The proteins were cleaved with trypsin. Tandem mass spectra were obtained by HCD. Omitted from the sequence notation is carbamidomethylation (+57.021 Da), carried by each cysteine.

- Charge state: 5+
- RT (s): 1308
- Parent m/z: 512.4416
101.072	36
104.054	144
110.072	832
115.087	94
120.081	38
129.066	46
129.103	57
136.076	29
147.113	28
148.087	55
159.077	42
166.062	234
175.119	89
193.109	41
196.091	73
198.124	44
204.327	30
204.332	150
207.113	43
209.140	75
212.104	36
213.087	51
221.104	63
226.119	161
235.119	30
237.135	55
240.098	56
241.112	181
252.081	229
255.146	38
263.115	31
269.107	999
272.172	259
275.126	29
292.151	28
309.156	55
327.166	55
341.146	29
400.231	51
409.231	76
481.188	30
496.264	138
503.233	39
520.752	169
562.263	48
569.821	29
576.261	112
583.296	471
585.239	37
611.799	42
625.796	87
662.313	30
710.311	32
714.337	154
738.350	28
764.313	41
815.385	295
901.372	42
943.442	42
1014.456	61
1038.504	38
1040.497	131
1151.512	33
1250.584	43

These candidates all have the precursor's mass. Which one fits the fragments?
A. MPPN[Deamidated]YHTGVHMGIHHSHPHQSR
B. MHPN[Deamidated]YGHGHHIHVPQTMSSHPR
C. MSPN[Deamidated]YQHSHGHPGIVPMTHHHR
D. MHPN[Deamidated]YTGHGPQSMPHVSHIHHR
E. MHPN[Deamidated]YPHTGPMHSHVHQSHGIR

B, i.e. MHPN[Deamidated]YGHGHHIHVPQTMSSHPR. Matched b and y ions stand at 1 for A, 15 for B, 1 for C, 3 for D and 3 for E.

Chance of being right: 99%
Matched peaks: b2 (269.107), imm. H (110.072), y5 (583.296), y7 (815.385), y2 (272.172), a2 (241.112), y9^2 (520.752), int(PQ) (226.119), y6 (714.337), imm. M (104.054), y4 (496.264), y9 (1040.497), y1 (175.119), y3 (409.231), int(HV-28) (209.140), int(HV) (237.135), int(PQT-18) (309.156), int(PQT) (327.166), int(PN[Deamidated]) (213.087), int(PQ-28) (198.124), y8 (943.442), y2-17 (255.146), b10^2 (585.239), imm. Q (101.072), b12^2 (710.311), b4 (481.188), int(HP) (235.119), int(HH) (275.126), imm. Y (136.076), y5^2 (292.151)